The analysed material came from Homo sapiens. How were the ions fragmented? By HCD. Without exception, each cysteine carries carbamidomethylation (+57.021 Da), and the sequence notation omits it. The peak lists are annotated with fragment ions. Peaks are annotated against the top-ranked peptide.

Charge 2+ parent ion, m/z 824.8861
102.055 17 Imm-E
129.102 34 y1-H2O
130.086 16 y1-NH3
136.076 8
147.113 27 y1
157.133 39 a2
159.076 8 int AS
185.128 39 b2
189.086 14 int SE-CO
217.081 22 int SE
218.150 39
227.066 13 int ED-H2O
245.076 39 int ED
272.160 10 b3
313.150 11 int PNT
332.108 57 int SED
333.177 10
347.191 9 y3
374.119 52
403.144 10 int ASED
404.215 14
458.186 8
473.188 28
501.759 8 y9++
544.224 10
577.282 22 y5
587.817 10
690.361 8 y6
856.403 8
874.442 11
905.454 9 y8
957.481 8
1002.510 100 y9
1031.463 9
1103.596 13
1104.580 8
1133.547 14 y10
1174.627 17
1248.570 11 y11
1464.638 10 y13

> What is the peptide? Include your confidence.
IASEDMPNTLTEAEK
P(correct): 90%